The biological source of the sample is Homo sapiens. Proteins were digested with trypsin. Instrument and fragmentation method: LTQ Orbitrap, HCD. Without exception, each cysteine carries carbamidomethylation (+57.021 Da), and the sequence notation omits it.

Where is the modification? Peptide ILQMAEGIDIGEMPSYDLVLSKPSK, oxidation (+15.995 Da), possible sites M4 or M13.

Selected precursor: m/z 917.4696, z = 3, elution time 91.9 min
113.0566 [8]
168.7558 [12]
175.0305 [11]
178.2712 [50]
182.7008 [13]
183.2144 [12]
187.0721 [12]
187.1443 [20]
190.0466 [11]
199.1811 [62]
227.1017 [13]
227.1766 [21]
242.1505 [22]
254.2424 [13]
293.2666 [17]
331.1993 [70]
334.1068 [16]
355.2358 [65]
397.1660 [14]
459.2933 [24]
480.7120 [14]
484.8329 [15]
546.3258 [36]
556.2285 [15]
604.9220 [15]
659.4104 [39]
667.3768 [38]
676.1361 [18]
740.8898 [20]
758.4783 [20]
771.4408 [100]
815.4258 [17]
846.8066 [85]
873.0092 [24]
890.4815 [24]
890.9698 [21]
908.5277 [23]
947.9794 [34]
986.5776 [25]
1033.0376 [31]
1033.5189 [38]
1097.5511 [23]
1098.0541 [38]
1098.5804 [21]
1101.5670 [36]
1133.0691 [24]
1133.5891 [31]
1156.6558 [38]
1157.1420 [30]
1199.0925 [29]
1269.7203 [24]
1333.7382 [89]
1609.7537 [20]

The site is M13, and the peptide is written ILQMAEGIDIGEM[Oxidation]PSYDLVLSKPSK. y17(2+) at 947.9794, y19(2+) at 1033.0376 and y21(2+) at 1133.0691 will fit M13 but will not fit M4.

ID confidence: 99%
Identified fragments: 187.0721 is internal EG, 199.1811 is a2, 227.1766 is b2, 242.1505 is internal LQ, 331.1993 is y3, 334.1068 is internal GEM[Oxidation], 355.2358 is b3, 459.2933 is y4, 546.3258 is y5, 659.4104 is y6, 667.3768 is y12(2+), 740.8898 is y13(2+), 758.4783 is y7, 947.9794 is y17(2+), 986.5776 is y9, 1033.0376 is y19(2+), 1097.5511 is y20(2+), 1098.0541 is y20(2+) isotope, 1133.0691 is y21(2+), 1333.7382 is y12